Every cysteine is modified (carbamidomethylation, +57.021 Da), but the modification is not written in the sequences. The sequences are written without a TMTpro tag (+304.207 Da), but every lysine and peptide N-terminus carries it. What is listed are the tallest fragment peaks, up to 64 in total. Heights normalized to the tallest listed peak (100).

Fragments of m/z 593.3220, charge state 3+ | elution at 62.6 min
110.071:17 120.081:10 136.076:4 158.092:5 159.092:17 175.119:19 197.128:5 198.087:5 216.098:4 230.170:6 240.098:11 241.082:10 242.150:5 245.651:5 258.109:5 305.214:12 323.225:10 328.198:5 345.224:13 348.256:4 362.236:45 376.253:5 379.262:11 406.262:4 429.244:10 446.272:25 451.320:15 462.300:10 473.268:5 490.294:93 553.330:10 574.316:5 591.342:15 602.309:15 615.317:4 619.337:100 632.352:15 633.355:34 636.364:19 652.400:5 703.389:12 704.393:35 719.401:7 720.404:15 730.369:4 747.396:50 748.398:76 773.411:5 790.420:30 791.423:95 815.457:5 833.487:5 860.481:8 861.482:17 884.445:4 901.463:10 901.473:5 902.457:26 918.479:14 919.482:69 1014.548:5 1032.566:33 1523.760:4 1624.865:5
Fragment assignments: 158.092: y1-NH3, 159.092: immonium W, 175.119: y1, 198.087: int(QS-H2O), 216.098: int(QS), 240.098: int(QE-H2O), 242.150: int(QL), 258.109: int(QE), 305.214: intact tag, 328.198: y3-NH3, 345.224: y3, 362.236: b1, 429.244: y4-NH3, 446.272: y4, 462.300: a2, 473.268: b2-NH3, 490.294: b2, 591.342: a3, 602.309: b3-NH3, 619.337: b3, 632.352: y5, 703.389: y6, 719.401: a4, 730.369: b4-NH3, 747.396: b4, 790.420: y7, 860.481: b5, 918.479: y8
ID: GQEQLQSAWTGLR
Estimated probability: 99%
Runners-up: none found
PTMs: only the fixed ones
Chemical formula: C71[13C]7H125N21[15N]2O24
Precursor mass error: -0.1 ppm
Backbone bonds with an ion: 11 of 12

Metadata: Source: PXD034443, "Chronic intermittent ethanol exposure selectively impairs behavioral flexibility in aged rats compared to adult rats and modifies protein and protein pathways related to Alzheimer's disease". In terms of species, the sample is from Rattus norvegicus. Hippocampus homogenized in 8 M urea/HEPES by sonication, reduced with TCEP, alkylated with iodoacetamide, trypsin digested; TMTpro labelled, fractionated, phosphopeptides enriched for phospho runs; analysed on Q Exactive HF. Recorded for this sample: material: hippocampus; time: aged (70 weeks old at start); tmt mix: ethanol gavage and water gavage rats; fraction: 2. Protein digestion was performed with trypsin. Measured on Q Exactive HF.